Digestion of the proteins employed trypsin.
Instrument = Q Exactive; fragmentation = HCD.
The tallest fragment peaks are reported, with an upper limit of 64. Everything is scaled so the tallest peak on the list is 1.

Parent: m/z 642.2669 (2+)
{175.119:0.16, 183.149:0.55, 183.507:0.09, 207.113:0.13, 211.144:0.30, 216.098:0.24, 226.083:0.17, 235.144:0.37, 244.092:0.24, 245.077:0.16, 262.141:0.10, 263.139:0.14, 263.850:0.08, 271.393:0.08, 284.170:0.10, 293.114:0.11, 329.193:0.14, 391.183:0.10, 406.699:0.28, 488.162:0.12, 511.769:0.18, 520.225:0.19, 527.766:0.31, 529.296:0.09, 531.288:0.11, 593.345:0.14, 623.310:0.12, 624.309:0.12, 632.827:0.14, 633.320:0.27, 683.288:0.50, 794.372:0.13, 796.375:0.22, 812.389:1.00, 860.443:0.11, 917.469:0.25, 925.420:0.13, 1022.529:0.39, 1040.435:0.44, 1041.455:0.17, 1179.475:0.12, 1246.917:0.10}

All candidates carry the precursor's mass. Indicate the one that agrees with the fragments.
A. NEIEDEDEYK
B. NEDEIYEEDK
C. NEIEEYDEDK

It is B, NEDEIYEEDK.

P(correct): 0.99
Annotated peaks:
a2	216.098
b2-H2O	226.083
b2	244.092
y2	262.141
y3	391.183
b4	488.162
y4	520.225
y5	683.288
y6	796.375
y7	925.420
y8	1040.435